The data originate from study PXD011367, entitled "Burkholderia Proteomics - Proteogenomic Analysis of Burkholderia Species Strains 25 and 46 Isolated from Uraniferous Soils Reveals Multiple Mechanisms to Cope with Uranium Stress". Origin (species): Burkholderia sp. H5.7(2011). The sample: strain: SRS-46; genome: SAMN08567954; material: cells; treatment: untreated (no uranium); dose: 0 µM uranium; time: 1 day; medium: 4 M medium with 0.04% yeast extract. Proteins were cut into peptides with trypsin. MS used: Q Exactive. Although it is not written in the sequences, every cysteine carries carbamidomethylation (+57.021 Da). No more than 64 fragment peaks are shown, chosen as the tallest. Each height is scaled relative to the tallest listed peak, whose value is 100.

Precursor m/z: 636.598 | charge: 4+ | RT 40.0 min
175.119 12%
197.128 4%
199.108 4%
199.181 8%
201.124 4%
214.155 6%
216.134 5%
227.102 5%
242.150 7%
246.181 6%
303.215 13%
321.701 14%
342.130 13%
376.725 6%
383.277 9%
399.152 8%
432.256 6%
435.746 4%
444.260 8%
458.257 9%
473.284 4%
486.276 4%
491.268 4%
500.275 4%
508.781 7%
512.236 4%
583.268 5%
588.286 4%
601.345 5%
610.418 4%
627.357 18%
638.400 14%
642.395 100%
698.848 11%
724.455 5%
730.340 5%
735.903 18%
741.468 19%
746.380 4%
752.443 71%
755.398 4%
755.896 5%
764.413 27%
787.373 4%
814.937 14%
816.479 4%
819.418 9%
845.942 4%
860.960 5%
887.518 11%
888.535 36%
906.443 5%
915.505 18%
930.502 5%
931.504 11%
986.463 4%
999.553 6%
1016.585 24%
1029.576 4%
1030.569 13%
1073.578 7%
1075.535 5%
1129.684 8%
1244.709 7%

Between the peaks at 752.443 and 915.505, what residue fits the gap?
Gap: 163.062 | Match: tyrosine (Y) | Residue mass: 163.063

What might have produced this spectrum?
IIRPSANYTGPEDLQFVPIEKR [0.99]

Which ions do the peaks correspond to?
y1: 175.119
int(VP): 197.128
int(PE-CO): 199.108
a2: 199.181
int(LQ-CO): 214.155
int(PE): 227.102
int(LQ): 242.150
y2: 303.215
y5++: 321.701
int(PED): 342.130
b7++: 376.725
b3: 383.277
int(GPED): 399.152
y3: 432.256
b8++: 458.257
b9++: 508.781
b6: 638.400
y5: 642.395
b13-H2O++: 698.848
int(PEDLQF): 730.340
y12++: 735.903
y6: 741.468
b7: 752.443
y13-NH3++: 755.896
y13++: 764.413
y14++: 814.937
b15-H2O++: 819.418
y7: 888.535
b8: 915.505
y8: 1016.585
b10: 1073.578
y9: 1129.684
y10: 1244.709

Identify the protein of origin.
Citrate synthase (VL15_13380, A0A0J5ZXT2, Burkholderia cepacia), residues 369 to 390 (not unique: other genes encoding it, 16).

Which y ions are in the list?
y1, y2, y3, y5, y6, y7, y8, y9, y10, y12, y13 and y14.

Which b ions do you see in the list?
b3, b6, b7, b8, b9 and b10.

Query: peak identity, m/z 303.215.
The m/z 303.215 peak is y2, meaning the last 2 residues (KR), charge 1+.